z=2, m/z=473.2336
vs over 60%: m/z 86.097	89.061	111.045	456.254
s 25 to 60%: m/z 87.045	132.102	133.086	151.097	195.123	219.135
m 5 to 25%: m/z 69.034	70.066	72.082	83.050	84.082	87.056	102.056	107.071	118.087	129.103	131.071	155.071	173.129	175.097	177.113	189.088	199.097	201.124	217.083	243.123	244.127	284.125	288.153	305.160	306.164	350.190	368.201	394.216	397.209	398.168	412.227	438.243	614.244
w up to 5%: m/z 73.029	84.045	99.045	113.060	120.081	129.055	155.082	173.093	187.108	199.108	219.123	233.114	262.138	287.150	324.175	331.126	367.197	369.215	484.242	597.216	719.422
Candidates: {"SENPGEISL": "highly likely", "DTNAPDLSL": "less likely"}
Another sequence also explains some of the peaks.
Elemental formula: C39H64N10O17; Precursor mass error: +8.0 ppm; Share of listed intensity explained: 30%; Bonds covered: 5 of 8; Taxon: Homo sapiens; Measured neutral mass: 944.453 Da; Order not fixed by the main ion series: S1-E2, P4-E6
Fragment annotation for the first candidate:
70.066: imm. P
84.045: imm. E-H2O
86.097: imm. L/I
87.056: imm. N
102.056: imm. E
132.102: y1+
189.088: a2+
201.124: y2-H2O+
217.083: b2+
219.135: y2+
284.125: int(PGE)
331.126: b3+
397.209: int(PGEI)
398.168: int(ENPG)
484.242: int(PGEIS)
597.216: b6-NH3+
614.244: b6+

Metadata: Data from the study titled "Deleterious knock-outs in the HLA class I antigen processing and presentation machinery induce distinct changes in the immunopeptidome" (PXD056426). Sample from Homo sapiens. The sample: strain: HAP1; material: cultured cells; extract: HLA class I immunopeptides (W6/32 immunoprecipitation). Protease: none. Recorded with HCD fragmentation (instrument: Q Exactive HF).